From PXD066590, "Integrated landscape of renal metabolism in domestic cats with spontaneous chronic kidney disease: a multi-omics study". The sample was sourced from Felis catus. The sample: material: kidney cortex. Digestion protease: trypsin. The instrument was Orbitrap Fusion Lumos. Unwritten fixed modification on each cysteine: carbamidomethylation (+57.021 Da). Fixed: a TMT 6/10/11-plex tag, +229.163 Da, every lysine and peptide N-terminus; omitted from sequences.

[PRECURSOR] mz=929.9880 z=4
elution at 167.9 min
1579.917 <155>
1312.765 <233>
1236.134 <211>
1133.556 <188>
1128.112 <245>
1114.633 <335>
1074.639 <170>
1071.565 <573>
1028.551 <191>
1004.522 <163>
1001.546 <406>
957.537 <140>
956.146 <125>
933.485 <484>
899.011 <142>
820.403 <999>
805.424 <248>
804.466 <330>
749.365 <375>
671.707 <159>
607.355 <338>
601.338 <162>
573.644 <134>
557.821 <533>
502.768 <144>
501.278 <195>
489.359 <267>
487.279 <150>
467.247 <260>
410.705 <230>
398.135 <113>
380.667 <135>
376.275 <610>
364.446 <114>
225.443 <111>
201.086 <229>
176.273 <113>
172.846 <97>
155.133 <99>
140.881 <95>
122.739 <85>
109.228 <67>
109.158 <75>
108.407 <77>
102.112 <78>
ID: AAFDDAIAELDTLSEESYKDSTLIMQLLR [fairly high, 90%]
Modifications: only the fixed ones; Calculated monoisotopic mass: 3715.9272 Da; Precursor mass error: -1.2 ppm; Share of listed intensity explained: 36%; Backbone bonds with an ion: 11 of 28; Protein match: 14-3-3 domain-containing protein (YWHAE, A0ABI8AMS9); Location: 197-225
What each peak is:
1074.639	y(9)
899.011	y(13) 2+
1071.565	y(16) 2+
1128.112	y(17) 2+
1236.134	y(19) 2+
1028.551	y(25) 3+
749.365	b(5)
820.403	b(6)
933.485	b(7)
1004.522	b(8)
1133.556	b(9)